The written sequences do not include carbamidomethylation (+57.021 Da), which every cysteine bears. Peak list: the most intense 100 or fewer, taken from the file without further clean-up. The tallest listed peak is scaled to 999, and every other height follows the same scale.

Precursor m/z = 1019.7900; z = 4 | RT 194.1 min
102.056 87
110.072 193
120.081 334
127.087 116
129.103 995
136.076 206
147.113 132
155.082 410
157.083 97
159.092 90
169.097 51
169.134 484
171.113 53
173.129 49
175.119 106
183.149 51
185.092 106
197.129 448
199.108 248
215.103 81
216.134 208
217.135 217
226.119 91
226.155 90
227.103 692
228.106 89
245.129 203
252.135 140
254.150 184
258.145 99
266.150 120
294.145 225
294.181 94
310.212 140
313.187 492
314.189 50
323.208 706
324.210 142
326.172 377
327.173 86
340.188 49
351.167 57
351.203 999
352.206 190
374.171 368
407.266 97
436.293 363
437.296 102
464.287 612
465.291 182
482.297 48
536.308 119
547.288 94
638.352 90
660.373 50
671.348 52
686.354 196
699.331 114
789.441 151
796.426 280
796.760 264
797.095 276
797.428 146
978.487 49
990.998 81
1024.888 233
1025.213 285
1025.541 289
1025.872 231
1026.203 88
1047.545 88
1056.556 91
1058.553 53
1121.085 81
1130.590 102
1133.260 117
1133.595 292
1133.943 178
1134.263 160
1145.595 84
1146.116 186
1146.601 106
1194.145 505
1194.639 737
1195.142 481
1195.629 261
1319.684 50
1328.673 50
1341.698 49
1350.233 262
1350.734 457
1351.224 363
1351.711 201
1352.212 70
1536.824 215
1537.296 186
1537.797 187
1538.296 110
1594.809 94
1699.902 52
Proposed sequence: (carb)-ATPGPVIPEVPFEPSKPPVIEGLSPTVYRNPESFKEK
Confidence: strong, 90%
From protein: HIG1 domain family member 2A, mitochondrial (HIGD2A, Q9BW72) | Protein positions: 2-38 | Organism: Homo sapiens | Measured neutral mass: 4075.131 Da | Order not fixed by the main ion series: A1-I7, P8-V10, P11-E13, P14-K16, P18-V19, E21-S24, P25-R29, N30-E32, S33-E36
Fragment annotation:
imm E 102.056
imm F 120.081
y1-H2O 129.103
imm Y 136.076
y1 147.113
y2-H2O 258.145
y5 638.352
y21+++ 796.426
y21+++ isotope 796.760
y21+++ 2nd isotope 797.095
y21+++ 3rd isotope 797.428
y8 978.487
y17++ 990.998
y27+++ 1024.888
y18++ 1047.545
y30+++ 1133.260
y30+++ isotope 1133.595
y20++ 1145.595
y21++ 1194.145
y21++ isotope 1194.639
y21++ 2nd isotope 1195.142
y24++ 1350.233
y24++ isotope 1350.734
y27++ 1536.824
y13 1594.809

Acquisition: This sample is of Homo sapiens origin. Enzyme: trypsin. For these spectra the fragmentation method was HCD.